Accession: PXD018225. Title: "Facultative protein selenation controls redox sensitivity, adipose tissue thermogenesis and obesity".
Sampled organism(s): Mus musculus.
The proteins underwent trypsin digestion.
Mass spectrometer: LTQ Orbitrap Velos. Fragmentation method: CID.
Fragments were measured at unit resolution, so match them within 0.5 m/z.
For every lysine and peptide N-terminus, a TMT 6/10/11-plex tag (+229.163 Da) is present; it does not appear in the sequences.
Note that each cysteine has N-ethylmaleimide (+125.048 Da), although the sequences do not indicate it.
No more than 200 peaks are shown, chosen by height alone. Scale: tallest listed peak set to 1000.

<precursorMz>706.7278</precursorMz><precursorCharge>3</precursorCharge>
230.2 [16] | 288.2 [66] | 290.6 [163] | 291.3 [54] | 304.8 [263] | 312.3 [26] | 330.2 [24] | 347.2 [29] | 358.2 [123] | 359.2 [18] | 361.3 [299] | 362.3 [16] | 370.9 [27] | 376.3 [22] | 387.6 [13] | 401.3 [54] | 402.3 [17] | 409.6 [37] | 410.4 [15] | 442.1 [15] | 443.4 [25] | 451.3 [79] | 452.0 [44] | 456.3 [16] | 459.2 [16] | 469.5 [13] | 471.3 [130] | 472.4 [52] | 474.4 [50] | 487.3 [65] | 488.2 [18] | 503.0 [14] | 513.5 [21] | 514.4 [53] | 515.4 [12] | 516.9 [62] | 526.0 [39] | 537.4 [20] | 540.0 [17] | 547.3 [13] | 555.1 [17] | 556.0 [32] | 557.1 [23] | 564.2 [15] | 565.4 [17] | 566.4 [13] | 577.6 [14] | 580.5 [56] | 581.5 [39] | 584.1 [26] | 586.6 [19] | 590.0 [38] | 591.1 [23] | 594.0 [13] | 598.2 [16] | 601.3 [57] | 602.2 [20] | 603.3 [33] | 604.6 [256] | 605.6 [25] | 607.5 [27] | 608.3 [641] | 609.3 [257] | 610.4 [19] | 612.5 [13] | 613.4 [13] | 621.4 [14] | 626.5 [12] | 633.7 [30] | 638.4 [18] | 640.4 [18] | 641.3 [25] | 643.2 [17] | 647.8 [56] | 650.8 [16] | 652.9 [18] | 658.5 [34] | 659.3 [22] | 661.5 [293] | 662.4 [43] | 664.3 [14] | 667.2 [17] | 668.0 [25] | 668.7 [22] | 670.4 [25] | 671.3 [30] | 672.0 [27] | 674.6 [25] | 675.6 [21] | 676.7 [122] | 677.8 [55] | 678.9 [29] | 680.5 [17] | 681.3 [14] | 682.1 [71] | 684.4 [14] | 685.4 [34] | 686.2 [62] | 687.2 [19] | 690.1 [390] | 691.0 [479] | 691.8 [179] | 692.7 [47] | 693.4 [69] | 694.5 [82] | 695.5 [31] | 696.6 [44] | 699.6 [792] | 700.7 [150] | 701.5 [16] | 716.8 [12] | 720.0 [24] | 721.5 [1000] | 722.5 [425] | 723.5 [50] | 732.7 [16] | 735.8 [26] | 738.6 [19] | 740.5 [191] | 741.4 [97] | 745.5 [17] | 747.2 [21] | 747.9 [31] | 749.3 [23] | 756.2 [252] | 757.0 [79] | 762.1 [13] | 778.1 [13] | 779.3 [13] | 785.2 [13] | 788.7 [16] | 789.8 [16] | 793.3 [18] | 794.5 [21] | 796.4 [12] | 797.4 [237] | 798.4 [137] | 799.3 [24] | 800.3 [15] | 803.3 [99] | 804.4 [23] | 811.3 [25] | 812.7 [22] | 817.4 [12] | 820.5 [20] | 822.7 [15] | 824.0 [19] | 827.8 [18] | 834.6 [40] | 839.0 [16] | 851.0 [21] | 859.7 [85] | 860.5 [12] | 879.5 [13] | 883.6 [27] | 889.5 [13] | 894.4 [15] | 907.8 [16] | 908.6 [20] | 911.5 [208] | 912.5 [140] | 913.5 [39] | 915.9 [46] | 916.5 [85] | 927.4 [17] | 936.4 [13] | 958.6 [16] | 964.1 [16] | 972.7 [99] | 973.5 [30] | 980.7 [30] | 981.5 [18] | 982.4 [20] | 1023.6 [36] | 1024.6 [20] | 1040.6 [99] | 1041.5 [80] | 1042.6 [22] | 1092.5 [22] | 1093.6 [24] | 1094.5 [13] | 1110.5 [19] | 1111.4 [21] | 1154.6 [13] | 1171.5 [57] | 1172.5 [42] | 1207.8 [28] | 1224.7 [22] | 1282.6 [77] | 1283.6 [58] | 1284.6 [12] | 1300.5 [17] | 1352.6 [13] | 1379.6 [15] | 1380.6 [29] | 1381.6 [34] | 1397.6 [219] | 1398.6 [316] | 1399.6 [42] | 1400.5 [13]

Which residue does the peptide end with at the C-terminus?
Residue: arginine (R).

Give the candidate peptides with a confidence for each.
QLHIPT(fo)MENGPELILR
Chance of being right: 0.90

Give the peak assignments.
y2 at 288.2 | y3 at 401.3 | y4 at 514.4 | y6 at 740.5 | y7 at 797.4 | y8 at 911.5 | y9 at 1040.6 | y10 at 1171.5 | y12 at 1397.6 | y12++ at 699.6 | y13++ at 756.2 | b1 at 358.2 | b2 at 471.3 | b3 at 608.3 | b3++ at 304.8 | b4 at 721.5 | b4++ at 361.3 | b8++ at 604.6 | b9++ at 661.5 | b10++ at 690.1 | b12++ at 803.3 | b13++ at 859.7 | b15++ at 972.7 | a1 at 330.2 | b1 isotope at 359.2 | y3 isotope at 402.3 | b2 isotope at 472.4 | y4 isotope at 515.4 | b3 isotope at 609.3 | b4 isotope at 722.5 | y6 isotope at 741.4 | y7 isotope at 798.4 | y8 isotope at 912.5 | y9 isotope at 1041.5 | y10 isotope at 1172.5

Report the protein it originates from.
Branched-chain-amino-acid aminotransferase, mitochondrial (Bcat2, O35855), residues 357 to 372.

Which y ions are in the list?
y2, y3, y4, y6, y7, y8, y9, y10, y12 and y13.